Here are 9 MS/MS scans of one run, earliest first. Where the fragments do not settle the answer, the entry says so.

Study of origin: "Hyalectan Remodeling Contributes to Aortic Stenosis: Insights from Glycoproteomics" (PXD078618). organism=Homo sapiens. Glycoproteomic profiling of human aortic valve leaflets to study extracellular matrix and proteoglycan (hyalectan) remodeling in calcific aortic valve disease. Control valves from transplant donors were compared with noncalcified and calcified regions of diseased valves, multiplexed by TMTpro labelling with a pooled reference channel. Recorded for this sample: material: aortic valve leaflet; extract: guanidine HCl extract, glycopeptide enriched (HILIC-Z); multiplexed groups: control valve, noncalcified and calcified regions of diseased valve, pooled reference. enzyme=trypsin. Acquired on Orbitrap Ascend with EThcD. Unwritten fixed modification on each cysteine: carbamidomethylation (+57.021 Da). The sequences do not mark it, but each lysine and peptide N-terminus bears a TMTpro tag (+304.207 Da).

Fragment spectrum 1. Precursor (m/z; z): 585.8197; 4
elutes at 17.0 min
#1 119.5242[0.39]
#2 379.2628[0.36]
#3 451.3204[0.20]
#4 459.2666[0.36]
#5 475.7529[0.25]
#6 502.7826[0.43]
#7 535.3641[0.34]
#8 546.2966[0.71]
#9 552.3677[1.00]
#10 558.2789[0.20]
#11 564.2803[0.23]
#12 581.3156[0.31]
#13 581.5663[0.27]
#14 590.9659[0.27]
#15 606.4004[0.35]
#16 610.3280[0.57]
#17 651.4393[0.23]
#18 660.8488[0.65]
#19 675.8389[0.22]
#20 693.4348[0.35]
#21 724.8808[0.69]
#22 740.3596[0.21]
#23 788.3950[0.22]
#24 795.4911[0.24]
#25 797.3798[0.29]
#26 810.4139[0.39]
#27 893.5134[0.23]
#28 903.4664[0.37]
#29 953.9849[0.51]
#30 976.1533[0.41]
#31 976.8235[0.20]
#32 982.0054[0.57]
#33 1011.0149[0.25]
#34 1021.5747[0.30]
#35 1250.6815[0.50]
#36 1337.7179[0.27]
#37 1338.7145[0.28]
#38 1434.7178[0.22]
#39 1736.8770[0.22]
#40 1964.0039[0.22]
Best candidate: GRASSHSSQTQGGGSVTK (firm)
Theoretical neutral mass: 2339.2439 Da
Explained intensity: 77%
Assignments:
#1 119.5242[0.39] ?
#2 379.2628[0.36] c1
#3 451.3204[0.20] y1
#4 459.2666[0.36] c6++
#5 475.7529[0.25] ?
#6 502.7826[0.43] c7++
#7 535.3641[0.34] c2
#8 546.2966[0.71] c8++
#9 552.3677[1.00] y2
#10 558.2789[0.20] ?
#11 564.2803[0.23] ?
#12 581.3156[0.31] precursor-H2O++++
#13 581.5663[0.27] precursor-NH3++++
#14 590.9659[0.27] ?
#15 606.4004[0.35] c3
#16 610.3280[0.57] c9++
#17 651.4393[0.23] y3
#18 660.8488[0.65] c10++
#19 675.8389[0.22] ?
#20 693.4348[0.35] c4
#21 724.8808[0.69] c11++
#22 740.3596[0.21] ?
#23 788.3950[0.22] ?
#24 795.4911[0.24] y5
#25 797.3798[0.29] ?
#26 810.4139[0.39] c14++
#27 893.5134[0.23] z7
#28 903.4664[0.37] c16++
#29 953.9849[0.51] c17++
#30 976.1533[0.41] ?
#31 976.8235[0.20] ?
#32 982.0054[0.57] z17++
#33 1011.0149[0.25] ?
#34 1021.5747[0.30] z8
#35 1250.6815[0.50] z10
#36 1337.7179[0.27] z11
#37 1338.7145[0.28] z11+H
#38 1434.7178[0.22] ?
#39 1736.8770[0.22] z15+H
#40 1964.0039[0.22] z17+H

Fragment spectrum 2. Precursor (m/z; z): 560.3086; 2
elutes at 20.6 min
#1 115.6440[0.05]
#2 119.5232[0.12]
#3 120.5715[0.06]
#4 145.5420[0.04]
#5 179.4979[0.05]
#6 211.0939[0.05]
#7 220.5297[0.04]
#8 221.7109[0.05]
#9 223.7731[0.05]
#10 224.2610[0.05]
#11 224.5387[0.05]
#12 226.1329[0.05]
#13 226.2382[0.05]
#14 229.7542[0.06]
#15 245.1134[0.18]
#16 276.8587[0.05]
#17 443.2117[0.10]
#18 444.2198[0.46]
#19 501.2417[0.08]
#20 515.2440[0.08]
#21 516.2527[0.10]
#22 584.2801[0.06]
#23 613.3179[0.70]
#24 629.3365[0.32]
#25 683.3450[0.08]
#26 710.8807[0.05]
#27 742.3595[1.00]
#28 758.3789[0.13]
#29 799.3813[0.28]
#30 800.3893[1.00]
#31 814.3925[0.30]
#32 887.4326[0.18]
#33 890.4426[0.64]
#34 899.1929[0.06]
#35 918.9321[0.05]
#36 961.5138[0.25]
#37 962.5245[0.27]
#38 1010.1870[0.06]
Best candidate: GEAGPTGAR (good)
Theoretical neutral mass: 1118.6005 Da
Explained intensity: 37%
Assignments:
#1 115.6440[0.05] ?
#2 119.5232[0.12] ?
#3 120.5715[0.06] ?
#4 145.5420[0.04] ?
#5 179.4979[0.05] ?
#6 211.0939[0.05] ?
#7 220.5297[0.04] ?
#8 221.7109[0.05] ?
#9 223.7731[0.05] ?
#10 224.2610[0.05] ?
#11 224.5387[0.05] ?
#12 226.1329[0.05] ?
#13 226.2382[0.05] ?
#14 229.7542[0.06] ?
#15 245.1134[0.18] ?
#16 276.8587[0.05] ?
#17 443.2117[0.10] ?
#18 444.2198[0.46] ?
#19 501.2417[0.08] ?
#20 515.2440[0.08] ?
#21 516.2527[0.10] ?
#22 584.2801[0.06] ?
#23 613.3179[0.70] z7
#24 629.3365[0.32] y7
#25 683.3450[0.08] ?
#26 710.8807[0.05] ?
#27 742.3595[1.00] z8
#28 758.3789[0.13] y8
#29 799.3813[0.28] ?
#30 800.3893[1.00] ?
#31 814.3925[0.30] ?
#32 887.4326[0.18] ?
#33 890.4426[0.64] ?
#34 899.1929[0.06] ?
#35 918.9321[0.05] ?
#36 961.5138[0.25] c8-H
#37 962.5245[0.27] c8
#38 1010.1870[0.06] ?

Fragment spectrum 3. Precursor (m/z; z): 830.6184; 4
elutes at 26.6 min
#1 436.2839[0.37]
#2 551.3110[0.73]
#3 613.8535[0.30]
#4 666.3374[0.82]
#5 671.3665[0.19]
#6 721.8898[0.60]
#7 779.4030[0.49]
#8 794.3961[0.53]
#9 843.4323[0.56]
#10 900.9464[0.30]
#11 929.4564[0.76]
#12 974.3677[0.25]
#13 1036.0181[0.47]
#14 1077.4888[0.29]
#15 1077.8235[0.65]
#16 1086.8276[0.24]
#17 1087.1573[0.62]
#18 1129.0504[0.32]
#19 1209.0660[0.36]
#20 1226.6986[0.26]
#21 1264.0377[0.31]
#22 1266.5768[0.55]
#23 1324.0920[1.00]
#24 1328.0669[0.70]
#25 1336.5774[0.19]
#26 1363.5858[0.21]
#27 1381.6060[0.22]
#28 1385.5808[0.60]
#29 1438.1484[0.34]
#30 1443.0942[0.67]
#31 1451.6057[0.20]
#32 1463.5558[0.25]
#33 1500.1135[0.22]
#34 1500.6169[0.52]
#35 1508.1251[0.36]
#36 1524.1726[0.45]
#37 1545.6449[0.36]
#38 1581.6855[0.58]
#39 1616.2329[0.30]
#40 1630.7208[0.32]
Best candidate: NDDQKDTDQDGRGDACDDDIDGDR (firm)
Theoretical neutral mass: 3318.4424 Da
Explained intensity: 73%
Assignments:
#1 436.2839[0.37] c1
#2 551.3110[0.73] c2
#3 613.8535[0.30] c5++
#4 666.3374[0.82] c3
#5 671.3665[0.19] c6++
#6 721.8898[0.60] c7++
#7 779.4030[0.49] c8++
#8 794.3961[0.53] c4
#9 843.4323[0.56] c9++
#10 900.9464[0.30] c10++
#11 929.4564[0.76] c11++
#12 974.3677[0.25] ?
#13 1036.0181[0.47] c13++
#14 1077.4888[0.29] ?
#15 1077.8235[0.65] ?
#16 1086.8276[0.24] ?
#17 1087.1573[0.62] ?
#18 1129.0504[0.32] c15++
#19 1209.0660[0.36] c16++
#20 1226.6986[0.26] c5
#21 1264.0377[0.31] z20++
#22 1266.5768[0.55] c17++
#23 1324.0920[1.00] c18++
#24 1328.0669[0.70] z21++
#25 1336.5774[0.19] ?
#26 1363.5858[0.21] ?
#27 1381.6060[0.22] c19++
#28 1385.5808[0.60] z22++
#29 1438.1484[0.34] c20++
#30 1443.0942[0.67] z23++
#31 1451.6057[0.20] ?
#32 1463.5558[0.25] z13
#33 1500.1135[0.22] ?
#34 1500.6169[0.52] ?
#35 1508.1251[0.36] ?
#36 1524.1726[0.45] c22++
#37 1545.6449[0.36] ?
#38 1581.6855[0.58] c23++
#39 1616.2329[0.30] ?
#40 1630.7208[0.32] ?

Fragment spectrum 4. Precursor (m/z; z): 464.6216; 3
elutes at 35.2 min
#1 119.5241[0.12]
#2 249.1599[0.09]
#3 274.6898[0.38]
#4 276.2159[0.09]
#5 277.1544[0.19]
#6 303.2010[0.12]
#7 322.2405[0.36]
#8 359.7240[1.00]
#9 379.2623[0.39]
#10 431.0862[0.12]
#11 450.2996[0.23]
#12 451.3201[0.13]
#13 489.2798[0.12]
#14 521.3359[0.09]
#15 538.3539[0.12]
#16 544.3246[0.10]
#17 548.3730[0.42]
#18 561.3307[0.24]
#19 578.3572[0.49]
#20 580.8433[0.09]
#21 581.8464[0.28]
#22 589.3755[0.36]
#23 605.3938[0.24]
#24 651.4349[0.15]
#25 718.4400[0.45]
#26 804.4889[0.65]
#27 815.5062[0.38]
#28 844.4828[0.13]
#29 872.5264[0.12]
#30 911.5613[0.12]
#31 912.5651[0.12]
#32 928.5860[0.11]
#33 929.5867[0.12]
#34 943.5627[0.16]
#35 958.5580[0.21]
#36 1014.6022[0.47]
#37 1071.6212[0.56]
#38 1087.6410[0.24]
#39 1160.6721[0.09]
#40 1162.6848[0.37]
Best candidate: GAPGVTGPK (good)
Theoretical neutral mass: 1390.8429 Da
Explained intensity: 38%
Assignments:
#1 119.5241[0.12] ?
#2 249.1599[0.09] ?
#3 274.6898[0.38] y2++
#4 276.2159[0.09] ?
#5 277.1544[0.19] ?
#6 303.2010[0.12] y3++
#7 322.2405[0.36] ?
#8 359.7240[1.00] ?
#9 379.2623[0.39] c1
#10 431.0862[0.12] ?
#11 450.2996[0.23] c2
#12 451.3201[0.13] y1
#13 489.2798[0.12] ?
#14 521.3359[0.09] ?
#15 538.3539[0.12] ?
#16 544.3246[0.10] ?
#17 548.3730[0.42] y2
#18 561.3307[0.24] ?
#19 578.3572[0.49] ?
#20 580.8433[0.09] ?
#21 581.8464[0.28] ?
#22 589.3755[0.36] z3
#23 605.3938[0.24] y3
#24 651.4349[0.15] ?
#25 718.4400[0.45] ?
#26 804.4889[0.65] c6
#27 815.5062[0.38] ?
#28 844.4828[0.13] b7
#29 872.5264[0.12] ?
#30 911.5613[0.12] ?
#31 912.5651[0.12] ?
#32 928.5860[0.11] ?
#33 929.5867[0.12] ?
#34 943.5627[0.16] z7
#35 958.5580[0.21] c8
#36 1014.6022[0.47] z8
#37 1071.6212[0.56] ?
#38 1087.6410[0.24] ?
#39 1160.6721[0.09] ?
#40 1162.6848[0.37] ?

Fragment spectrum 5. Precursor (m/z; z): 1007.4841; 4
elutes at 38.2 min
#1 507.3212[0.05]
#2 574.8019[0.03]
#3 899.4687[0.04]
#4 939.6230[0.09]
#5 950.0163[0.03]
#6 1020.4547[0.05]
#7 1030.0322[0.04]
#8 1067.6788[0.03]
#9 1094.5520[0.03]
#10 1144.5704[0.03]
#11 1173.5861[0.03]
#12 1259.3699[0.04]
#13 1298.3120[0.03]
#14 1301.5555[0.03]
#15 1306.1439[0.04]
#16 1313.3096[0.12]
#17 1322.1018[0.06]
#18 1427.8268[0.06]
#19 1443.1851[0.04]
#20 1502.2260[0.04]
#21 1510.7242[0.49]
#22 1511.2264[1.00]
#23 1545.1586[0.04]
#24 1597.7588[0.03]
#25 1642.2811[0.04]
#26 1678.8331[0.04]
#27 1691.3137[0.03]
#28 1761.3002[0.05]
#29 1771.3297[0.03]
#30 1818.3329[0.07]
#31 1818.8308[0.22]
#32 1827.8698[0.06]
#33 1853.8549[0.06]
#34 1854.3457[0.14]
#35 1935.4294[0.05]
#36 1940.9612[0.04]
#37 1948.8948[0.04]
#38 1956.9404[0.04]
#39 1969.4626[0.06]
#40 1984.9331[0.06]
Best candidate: ANKQVCTDINECETGQHNCVPNSVCINTR (firm)
Theoretical neutral mass: 4025.9061 Da
Explained intensity: 30%
Assignments:
#1 507.3212[0.05] c2
#2 574.8019[0.03] ?
#3 899.4687[0.04] ?
#4 939.6230[0.09] c3
#5 950.0163[0.03] c11++
#6 1020.4547[0.05] ?
#7 1030.0322[0.04] c12++
#8 1067.6788[0.03] c4
#9 1094.5520[0.03] c13++
#10 1144.5704[0.03] z10+H
#11 1173.5861[0.03] c15++
#12 1259.3699[0.04] ?
#13 1298.3120[0.03] ?
#14 1301.5555[0.03] ?
#15 1306.1439[0.04] c17++
#16 1313.3096[0.12] ?
#17 1322.1018[0.06] ?
#18 1427.8268[0.06] c7
#19 1443.1851[0.04] c19++
#20 1502.2260[0.04] ?
#21 1510.7242[0.49] ?
#22 1511.2264[1.00] ?
#23 1545.1586[0.04] z26++
#24 1597.7588[0.03] ?
#25 1642.2811[0.04] ?
#26 1678.8331[0.04] ?
#27 1691.3137[0.03] c24++
#28 1761.3002[0.05] z27++
#29 1771.3297[0.03] c25++
#30 1818.3329[0.07] z28++
#31 1818.8308[0.22] z28++ M+1
#32 1827.8698[0.06] c26++
#33 1853.8549[0.06] ?
#34 1854.3457[0.14] ?
#35 1935.4294[0.05] c28++
#36 1940.9612[0.04] ?
#37 1948.8948[0.04] ?
#38 1956.9404[0.04] ?
#39 1969.4626[0.06] ?
#40 1984.9331[0.06] ?

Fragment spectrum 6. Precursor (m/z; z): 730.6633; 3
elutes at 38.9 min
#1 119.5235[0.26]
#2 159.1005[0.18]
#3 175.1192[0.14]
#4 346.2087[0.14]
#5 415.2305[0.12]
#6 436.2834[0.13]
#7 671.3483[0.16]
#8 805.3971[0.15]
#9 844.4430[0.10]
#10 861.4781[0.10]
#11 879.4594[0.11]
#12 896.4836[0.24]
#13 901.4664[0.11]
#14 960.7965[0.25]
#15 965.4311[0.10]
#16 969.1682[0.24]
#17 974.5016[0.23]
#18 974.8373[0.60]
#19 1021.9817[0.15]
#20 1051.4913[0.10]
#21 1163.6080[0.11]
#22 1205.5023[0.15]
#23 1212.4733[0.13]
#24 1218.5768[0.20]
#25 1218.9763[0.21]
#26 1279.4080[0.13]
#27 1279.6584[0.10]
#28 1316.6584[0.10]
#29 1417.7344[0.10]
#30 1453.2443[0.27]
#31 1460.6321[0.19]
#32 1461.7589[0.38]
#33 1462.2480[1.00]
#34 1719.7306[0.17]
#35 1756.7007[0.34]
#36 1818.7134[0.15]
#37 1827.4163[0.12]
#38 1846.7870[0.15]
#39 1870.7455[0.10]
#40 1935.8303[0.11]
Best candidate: NTVMECDACGMQQSVR (good)
Theoretical neutral mass: 2188.9658 Da
Explained intensity: 17%
Assignments:
#1 119.5235[0.26] ?
#2 159.1005[0.18] z1
#3 175.1192[0.14] y1
#4 346.2087[0.14] z3+H
#5 415.2305[0.12] ?
#6 436.2834[0.13] c1
#7 671.3483[0.16] ?
#8 805.3971[0.15] y7
#9 844.4430[0.10] ?
#10 861.4781[0.10] ?
#11 879.4594[0.11] b5
#12 896.4836[0.24] c5
#13 901.4664[0.11] ?
#14 960.7965[0.25] ?
#15 965.4311[0.10] y8
#16 969.1682[0.24] ?
#17 974.5016[0.23] ?
#18 974.8373[0.60] ?
#19 1021.9817[0.15] ?
#20 1051.4913[0.10] ?
#21 1163.6080[0.11] ?
#22 1205.5023[0.15] ?
#23 1212.4733[0.13] ?
#24 1218.5768[0.20] ?
#25 1218.9763[0.21] ?
#26 1279.4080[0.13] ?
#27 1279.6584[0.10] ?
#28 1316.6584[0.10] ?
#29 1417.7344[0.10] ?
#30 1453.2443[0.27] ?
#31 1460.6321[0.19] ?
#32 1461.7589[0.38] ?
#33 1462.2480[1.00] ?
#34 1719.7306[0.17] ?
#35 1756.7007[0.34] ?
#36 1818.7134[0.15] ?
#37 1827.4163[0.12] ?
#38 1846.7870[0.15] c13
#39 1870.7455[0.10] ?
#40 1935.8303[0.11] ?

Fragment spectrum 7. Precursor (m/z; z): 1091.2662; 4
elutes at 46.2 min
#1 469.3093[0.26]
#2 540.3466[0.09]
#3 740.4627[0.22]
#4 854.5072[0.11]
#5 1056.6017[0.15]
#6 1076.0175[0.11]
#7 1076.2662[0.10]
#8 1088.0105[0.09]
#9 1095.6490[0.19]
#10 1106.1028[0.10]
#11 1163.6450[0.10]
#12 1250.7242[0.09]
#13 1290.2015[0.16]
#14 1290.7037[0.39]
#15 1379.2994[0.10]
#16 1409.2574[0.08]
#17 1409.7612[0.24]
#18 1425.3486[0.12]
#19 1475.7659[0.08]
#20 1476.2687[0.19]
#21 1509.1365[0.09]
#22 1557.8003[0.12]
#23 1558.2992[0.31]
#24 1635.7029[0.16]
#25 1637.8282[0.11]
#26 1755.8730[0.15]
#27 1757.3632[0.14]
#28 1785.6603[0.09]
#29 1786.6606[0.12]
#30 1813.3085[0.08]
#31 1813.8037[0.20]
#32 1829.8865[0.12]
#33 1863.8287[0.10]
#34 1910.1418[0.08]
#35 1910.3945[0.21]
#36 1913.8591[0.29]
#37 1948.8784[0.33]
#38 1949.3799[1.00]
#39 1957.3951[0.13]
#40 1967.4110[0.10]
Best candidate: FAVTNQIGPVKEDSDPTPGNPCYDGSHM(+15.99)CDTTAR (good)
Theoretical neutral mass: 4361.0284 Da
Explained intensity: 50%
Assignments:
#1 469.3093[0.26] c1
#2 540.3466[0.09] c2
#3 740.4627[0.22] c4
#4 854.5072[0.11] c5
#5 1056.6017[0.15] c14++
#6 1076.0175[0.11] ?
#7 1076.2662[0.10] ?
#8 1088.0105[0.09] ?
#9 1095.6490[0.19] c7
#10 1106.1028[0.10] ?
#11 1163.6450[0.10] ?
#12 1250.7242[0.09] ?
#13 1290.2015[0.16] c19++
#14 1290.7037[0.39] c19++ M+1
#15 1379.2994[0.10] ?
#16 1409.2574[0.08] ?
#17 1409.7612[0.24] ?
#18 1425.3486[0.12] ?
#19 1475.7659[0.08] c22++
#20 1476.2687[0.19] c22++ M+1
#21 1509.1365[0.09] ?
#22 1557.8003[0.12] ?
#23 1558.2992[0.31] ?
#24 1635.7029[0.16] ?
#25 1637.8282[0.11] ?
#26 1755.8730[0.15] ?
#27 1757.3632[0.14] ?
#28 1785.6603[0.09] z15+H
#29 1786.6606[0.12] z15+H M+1
#30 1813.3085[0.08] ?
#31 1813.8037[0.20] ?
#32 1829.8865[0.12] ?
#33 1863.8287[0.10] ?
#34 1910.1418[0.08] c12
#35 1910.3945[0.21] ?
#36 1913.8591[0.29] ?
#37 1948.8784[0.33] b30-H2O++
#38 1949.3799[1.00] b30-NH3++
#39 1957.3951[0.13] ?
#40 1967.4110[0.10] ?

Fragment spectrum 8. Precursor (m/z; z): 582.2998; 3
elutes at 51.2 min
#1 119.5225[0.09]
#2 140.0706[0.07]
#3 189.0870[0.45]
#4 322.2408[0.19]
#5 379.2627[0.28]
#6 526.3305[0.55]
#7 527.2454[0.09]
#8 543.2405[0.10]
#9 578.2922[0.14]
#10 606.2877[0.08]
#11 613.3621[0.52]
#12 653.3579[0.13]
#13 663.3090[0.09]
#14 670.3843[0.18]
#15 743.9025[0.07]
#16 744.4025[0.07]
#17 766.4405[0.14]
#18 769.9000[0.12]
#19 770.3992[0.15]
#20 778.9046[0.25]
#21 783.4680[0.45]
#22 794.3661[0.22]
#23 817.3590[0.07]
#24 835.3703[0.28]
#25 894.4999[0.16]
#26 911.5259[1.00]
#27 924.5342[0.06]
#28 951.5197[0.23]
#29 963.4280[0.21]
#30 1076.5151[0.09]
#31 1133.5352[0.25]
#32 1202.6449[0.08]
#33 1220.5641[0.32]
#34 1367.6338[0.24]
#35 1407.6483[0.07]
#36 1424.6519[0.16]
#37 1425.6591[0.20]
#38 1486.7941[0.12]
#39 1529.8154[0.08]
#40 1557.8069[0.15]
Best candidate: GYAGNHCETK (speculative)
Assignments:
#1 119.5225[0.09] ?
#2 140.0706[0.07] ?
#3 189.0870[0.45] ?
#4 322.2408[0.19] ?
#5 379.2627[0.28] c1
#6 526.3305[0.55] ?
#7 527.2454[0.09] ?
#8 543.2405[0.10] ?
#9 578.2922[0.14] ?
#10 606.2877[0.08] ?
#11 613.3621[0.52] c3
#12 653.3579[0.13] b4
#13 663.3090[0.09] ?
#14 670.3843[0.18] c4
#15 743.9025[0.07] ?
#16 744.4025[0.07] ?
#17 766.4405[0.14] ?
#18 769.9000[0.12] ?
#19 770.3992[0.15] ?
#20 778.9046[0.25] ?
#21 783.4680[0.45] ?
#22 794.3661[0.22] ?
#23 817.3590[0.07] ?
#24 835.3703[0.28] ?
#25 894.4999[0.16] ?
#26 911.5259[1.00] ?
#27 924.5342[0.06] ?
#28 951.5197[0.23] ?
#29 963.4280[0.21] ?
#30 1076.5151[0.09] z6
#31 1133.5352[0.25] z7
#32 1202.6449[0.08] ?
#33 1220.5641[0.32] ?
#34 1367.6338[0.24] z9
#35 1407.6483[0.07] ?
#36 1424.6519[0.16] ?
#37 1425.6591[0.20] ?
#38 1486.7941[0.12] ?
#39 1529.8154[0.08] ?
#40 1557.8069[0.15] ?

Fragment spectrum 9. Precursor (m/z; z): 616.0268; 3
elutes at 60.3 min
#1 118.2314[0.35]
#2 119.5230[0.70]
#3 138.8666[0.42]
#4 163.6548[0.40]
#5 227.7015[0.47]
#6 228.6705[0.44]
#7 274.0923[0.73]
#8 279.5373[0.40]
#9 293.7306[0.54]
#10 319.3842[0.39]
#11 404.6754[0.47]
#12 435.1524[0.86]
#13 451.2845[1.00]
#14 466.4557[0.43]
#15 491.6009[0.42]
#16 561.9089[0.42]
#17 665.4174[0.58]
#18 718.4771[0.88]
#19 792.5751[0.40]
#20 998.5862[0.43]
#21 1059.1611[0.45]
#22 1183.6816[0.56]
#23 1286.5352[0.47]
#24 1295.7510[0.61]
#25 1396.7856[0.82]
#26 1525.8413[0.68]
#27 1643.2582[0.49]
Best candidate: ETLFSVM(+15.99)PGLK (good)
Theoretical neutral mass: 1845.0567 Da
Explained intensity: 27%
Assignments:
#1 118.2314[0.35] ?
#2 119.5230[0.70] ?
#3 138.8666[0.42] ?
#4 163.6548[0.40] ?
#5 227.7015[0.47] ?
#6 228.6705[0.44] ?
#7 274.0923[0.73] ?
#8 279.5373[0.40] ?
#9 293.7306[0.54] ?
#10 319.3842[0.39] ?
#11 404.6754[0.47] ?
#12 435.1524[0.86] ?
#13 451.2845[1.00] c1
#14 466.4557[0.43] ?
#15 491.6009[0.42] ?
#16 561.9089[0.42] ?
#17 665.4174[0.58] c3
#18 718.4771[0.88] y4
#19 792.5751[0.40] ?
#20 998.5862[0.43] c6
#21 1059.1611[0.45] ?
#22 1183.6816[0.56] z8+H
#23 1286.5352[0.47] ?
#24 1295.7510[0.61] z9
#25 1396.7856[0.82] ?
#26 1525.8413[0.68] ?
#27 1643.2582[0.49] ?